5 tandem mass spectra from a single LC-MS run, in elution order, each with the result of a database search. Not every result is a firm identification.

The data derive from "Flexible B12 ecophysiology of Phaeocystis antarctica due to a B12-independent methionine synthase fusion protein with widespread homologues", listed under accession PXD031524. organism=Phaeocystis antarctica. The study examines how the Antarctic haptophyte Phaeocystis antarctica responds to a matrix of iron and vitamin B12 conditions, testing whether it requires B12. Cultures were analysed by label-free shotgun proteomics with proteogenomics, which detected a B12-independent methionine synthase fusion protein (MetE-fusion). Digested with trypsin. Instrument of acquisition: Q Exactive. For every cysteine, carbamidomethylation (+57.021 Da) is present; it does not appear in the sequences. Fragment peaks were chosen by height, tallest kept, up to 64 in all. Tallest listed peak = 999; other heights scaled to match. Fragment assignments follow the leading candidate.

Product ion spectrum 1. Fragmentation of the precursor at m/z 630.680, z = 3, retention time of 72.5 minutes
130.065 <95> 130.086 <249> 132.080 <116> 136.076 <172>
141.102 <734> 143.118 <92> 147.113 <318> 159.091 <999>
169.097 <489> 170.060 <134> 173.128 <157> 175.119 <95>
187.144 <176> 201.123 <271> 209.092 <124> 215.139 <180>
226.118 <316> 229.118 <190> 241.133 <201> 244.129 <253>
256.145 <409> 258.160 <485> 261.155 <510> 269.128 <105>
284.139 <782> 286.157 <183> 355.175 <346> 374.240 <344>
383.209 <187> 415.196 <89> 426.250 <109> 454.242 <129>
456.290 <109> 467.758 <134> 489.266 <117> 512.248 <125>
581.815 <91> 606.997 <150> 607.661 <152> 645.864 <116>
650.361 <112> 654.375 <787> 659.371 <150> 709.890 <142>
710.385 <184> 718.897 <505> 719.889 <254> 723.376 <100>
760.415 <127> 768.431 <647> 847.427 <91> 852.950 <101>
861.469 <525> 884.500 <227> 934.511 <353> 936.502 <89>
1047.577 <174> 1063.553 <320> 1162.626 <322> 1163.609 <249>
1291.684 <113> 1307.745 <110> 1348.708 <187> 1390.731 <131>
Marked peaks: none made
Leading candidate: unassigned
Neutral mass: 1889.018 Da

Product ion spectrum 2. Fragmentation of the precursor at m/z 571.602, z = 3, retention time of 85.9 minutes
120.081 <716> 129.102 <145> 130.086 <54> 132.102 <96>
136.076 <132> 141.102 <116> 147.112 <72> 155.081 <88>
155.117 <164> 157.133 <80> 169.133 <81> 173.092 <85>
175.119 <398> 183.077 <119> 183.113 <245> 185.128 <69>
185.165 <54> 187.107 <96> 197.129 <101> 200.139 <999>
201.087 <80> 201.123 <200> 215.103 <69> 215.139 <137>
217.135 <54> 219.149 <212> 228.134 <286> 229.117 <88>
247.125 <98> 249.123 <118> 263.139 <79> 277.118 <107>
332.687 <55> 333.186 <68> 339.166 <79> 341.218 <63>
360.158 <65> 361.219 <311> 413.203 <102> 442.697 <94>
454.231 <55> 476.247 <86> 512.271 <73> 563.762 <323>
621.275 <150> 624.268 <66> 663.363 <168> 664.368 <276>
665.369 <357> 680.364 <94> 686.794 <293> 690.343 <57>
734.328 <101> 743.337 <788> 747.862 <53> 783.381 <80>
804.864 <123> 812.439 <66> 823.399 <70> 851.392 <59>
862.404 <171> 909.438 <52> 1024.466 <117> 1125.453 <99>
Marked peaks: y1 +R at 175.119 | y3 +SV at 361.219 | y4 +D at 476.247 | y8 at 862.404 | y10(2+) +LE[Cation:Na] at 563.762 | y11(2+) +D at 621.275 | y12(2+) +M at 686.794 | y13(2+) +L at 743.337 | b2 +NI at 228.134 | b3 +L at 341.218 | b7 at 851.392 | y13-H2O(2+) at 734.328 | a2 at 200.139 | a7 at 823.399 | int(PG) at 155.081 | int(SV) at 187.107 | int(DL-CO) at 201.123 | int(DL) at 229.117 | int(LMD) at 360.158
Leading candidate: NILMDLEPGTMDSVR with a sodium ion in place of a proton (+21.982 Da); the site is not settled
Match probability: 90%
Taxon: Phaeocystis antarctica
Neutral mass: 1711.784 Da

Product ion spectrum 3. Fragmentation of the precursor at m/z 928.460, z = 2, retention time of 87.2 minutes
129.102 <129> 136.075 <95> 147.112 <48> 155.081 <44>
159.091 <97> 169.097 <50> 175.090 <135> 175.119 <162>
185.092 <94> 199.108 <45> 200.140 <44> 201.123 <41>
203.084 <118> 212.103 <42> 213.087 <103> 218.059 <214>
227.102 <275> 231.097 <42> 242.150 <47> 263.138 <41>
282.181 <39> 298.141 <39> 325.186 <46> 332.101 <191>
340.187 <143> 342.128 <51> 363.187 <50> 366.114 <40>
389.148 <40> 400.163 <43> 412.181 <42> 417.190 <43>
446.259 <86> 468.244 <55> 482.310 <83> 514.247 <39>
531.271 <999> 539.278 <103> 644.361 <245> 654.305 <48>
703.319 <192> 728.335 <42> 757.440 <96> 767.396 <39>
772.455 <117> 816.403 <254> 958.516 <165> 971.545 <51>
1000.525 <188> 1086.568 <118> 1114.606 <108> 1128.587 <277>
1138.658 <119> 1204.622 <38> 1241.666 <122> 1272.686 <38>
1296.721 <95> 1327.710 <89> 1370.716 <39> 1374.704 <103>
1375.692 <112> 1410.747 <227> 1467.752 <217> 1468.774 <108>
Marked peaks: y1 +K at 147.112 | y3 +SE at 363.187 | y6 +PAL at 644.361 | y7 +L at 757.440 | y9 +VD at 971.545 | y10 +D at 1086.568 | y13 +PNI at 1410.747 | b2 +GC at 218.059 | b3 +N at 332.101 | y1-H2O at 129.102
Leading candidate: GCNLPNIDVDLPALSEK via the M+1 peak
Match probability: 45%
Not ruled out: GCN[Deamidated]LPNIDVDLPALSEK - 30%; GCNLPN[Deamidated]IDVDLPALSEK - 10%
Taxon: Phaeocystis antarctica
Neutral mass: 1854.905 Da (M+1 peak)

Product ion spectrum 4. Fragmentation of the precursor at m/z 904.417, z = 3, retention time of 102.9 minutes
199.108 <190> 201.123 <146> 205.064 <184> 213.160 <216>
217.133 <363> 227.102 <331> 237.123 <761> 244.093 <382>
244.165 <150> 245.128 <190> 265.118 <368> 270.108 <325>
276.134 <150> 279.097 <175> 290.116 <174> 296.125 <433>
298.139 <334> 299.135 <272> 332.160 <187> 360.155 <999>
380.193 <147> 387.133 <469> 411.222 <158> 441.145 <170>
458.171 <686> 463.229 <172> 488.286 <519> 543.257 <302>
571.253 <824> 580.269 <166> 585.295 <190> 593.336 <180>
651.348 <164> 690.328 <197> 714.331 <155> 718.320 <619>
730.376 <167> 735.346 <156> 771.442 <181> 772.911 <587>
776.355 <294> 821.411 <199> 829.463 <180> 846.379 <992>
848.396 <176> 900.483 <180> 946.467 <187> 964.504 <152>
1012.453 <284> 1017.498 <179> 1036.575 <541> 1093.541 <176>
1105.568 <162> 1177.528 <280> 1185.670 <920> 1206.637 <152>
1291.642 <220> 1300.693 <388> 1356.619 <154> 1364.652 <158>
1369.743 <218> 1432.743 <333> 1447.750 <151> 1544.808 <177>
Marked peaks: y2 +YN at 296.125 | y6 at 776.355 | y8 +GI at 946.467 | y9 +A at 1017.498 | b3 +CPE at 387.133 | b4 +A at 458.171 | b5 +L at 571.253 | b6 +F at 718.320 | b7 +Q at 846.379 | b10 +PSF at 1177.528 | y2-NH3 at 279.097 | b9-H2O at 1012.453 | a5 at 543.257 | a6 at 690.328 | int(PEA) at 298.139 | int(PSF) at 332.160 | int(IHE) at 380.193 | int(PEAL) at 411.222
Leading candidate: CPEALFQPSFLGM[Oxidation]EAAGIHELTYN
Match probability: 90%
PTMs: oxidation on M13
Theoretical neutral mass: 2710.2407 Da
Taxon: Phaeocystis antarctica
Neutral mass: 2710.229 Da

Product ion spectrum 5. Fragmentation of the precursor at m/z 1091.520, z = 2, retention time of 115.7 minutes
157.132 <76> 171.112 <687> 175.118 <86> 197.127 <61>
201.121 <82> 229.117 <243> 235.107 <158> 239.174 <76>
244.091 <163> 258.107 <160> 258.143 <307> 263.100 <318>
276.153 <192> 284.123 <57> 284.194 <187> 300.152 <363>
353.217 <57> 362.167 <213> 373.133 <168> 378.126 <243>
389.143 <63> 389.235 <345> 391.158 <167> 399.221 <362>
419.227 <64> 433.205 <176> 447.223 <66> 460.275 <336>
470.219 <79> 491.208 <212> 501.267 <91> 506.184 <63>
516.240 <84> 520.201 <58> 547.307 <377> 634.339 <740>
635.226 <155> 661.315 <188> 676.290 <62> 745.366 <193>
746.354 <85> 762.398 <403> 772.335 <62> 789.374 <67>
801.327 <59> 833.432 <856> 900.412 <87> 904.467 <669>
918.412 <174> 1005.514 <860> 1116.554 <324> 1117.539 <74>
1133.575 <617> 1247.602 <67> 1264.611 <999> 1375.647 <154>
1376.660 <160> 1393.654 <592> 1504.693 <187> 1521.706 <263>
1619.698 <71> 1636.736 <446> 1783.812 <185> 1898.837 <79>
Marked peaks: y2 +EK at 276.153 | y3 +L at 389.235 | y4 +A at 460.275 | y5 +S at 547.307 | y6 +S at 634.339 | y7 +Q at 762.398 | y8 +A at 833.432 | y9 +A at 904.467 | y10 +T at 1005.514 | y11 +Q at 1133.575 | y12 +M at 1264.611 | y13 +E at 1393.654 | y14 +Q at 1521.706 | y15 +D at 1636.736 | y16 +F at 1783.812 | y17 +D at 1898.837 | b2 +VA at 171.112 | b3 +L at 284.194 | b4 +D at 399.221 | b6 +FD at 661.315 | b7 +Q at 789.374 | b8 +E at 918.412 | y2-H2O at 258.143 | y7-NH3 at 745.366 | y11-NH3 at 1116.554 | y12-NH3 at 1247.602 | y13-H2O at 1375.647 | y14-NH3 at 1504.693 | y15-NH3 at 1619.698 | b7-NH3 at 772.335 | b8-H2O at 900.412 | int(LD-CO) at 201.121 | int(LD) at 229.117 | int(DF-CO) at 235.107 | int(DQ) at 244.091 | int(QE) at 258.107 | int(DF) at 263.100 | int(ALD) at 300.152 | int(DQE) at 373.133 | int(DFD) at 378.126 | int(QEM) at 389.143 | int(FDQ) at 391.158 | int(ALDF) at 447.223 | int(LDFD) at 491.208 | int(DFDQ) at 506.184 | int(FDQE) at 520.201 | y13-H2O+i at 1376.660
Leading candidate: VALDFDQEMQTAAQSSALEK
Match probability: 99%
PTMs: none
Theoretical neutral mass: 2181.0260 Da
Taxon: Phaeocystis antarctica
Neutral mass: 2181.025 Da